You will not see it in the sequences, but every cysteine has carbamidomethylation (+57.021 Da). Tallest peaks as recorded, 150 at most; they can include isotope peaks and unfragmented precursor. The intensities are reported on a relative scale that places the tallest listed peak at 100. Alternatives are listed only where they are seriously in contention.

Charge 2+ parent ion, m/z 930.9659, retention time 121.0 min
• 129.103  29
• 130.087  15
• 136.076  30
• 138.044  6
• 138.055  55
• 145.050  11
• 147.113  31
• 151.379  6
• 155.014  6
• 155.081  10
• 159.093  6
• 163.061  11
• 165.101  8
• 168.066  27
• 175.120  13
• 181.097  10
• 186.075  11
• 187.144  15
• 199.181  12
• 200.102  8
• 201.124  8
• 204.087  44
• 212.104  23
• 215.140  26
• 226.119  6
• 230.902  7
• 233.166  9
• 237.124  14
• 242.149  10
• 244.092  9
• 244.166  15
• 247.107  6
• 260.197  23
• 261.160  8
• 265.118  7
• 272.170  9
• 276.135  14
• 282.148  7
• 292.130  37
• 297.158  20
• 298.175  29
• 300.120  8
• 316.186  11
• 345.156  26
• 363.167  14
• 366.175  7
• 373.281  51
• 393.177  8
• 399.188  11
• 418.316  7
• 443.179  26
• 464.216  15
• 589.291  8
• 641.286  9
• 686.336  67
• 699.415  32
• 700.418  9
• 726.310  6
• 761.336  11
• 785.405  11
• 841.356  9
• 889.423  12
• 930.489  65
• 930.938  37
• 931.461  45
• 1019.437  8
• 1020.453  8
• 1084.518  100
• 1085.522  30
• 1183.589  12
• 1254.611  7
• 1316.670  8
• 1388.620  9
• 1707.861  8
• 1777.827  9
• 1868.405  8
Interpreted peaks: y(1) +K 147.113, y(2) +P 244.166, y(5) +SEE 589.291, y(6) +P 686.336, y(7) +V 785.405, y(10) +PSD 1084.518, y(11) +V 1183.589, y(12) +A 1254.611, b(2) +TI 215.140, b(3) +T 316.186, y(1)-H2O 129.103, y(1)-NH3 130.087, b(3)-H2O 298.175, a(2) 187.144, int. PSD 300.120, int. YQA 363.167, int. TYQ 393.177, int. VPSD 399.188, int. PSEE 443.179, int. TYQA 464.216, immonium Y 136.076, y(10) isotope 1085.522
Call: TITYQAVPSDVPSEEPK (0.99)
Modifications: none
Elemental formula: C82H129N19O30
Precursor error: +1.1 ppm
Explained intensity: 38%
Backbone bonds with an ion: 10 of 16
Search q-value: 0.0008
Measured neutral mass: 1859.917 Da

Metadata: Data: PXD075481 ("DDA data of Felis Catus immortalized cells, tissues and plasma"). The sample was prepared from Felis catus. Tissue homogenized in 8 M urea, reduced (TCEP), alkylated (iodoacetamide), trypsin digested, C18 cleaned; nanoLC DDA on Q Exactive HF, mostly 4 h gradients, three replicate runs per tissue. Conditions of this sample: material: brain tissue; health: healthy. Proteins were cut into peptides with trypsin. Instrument: Q Exactive HF, HCD.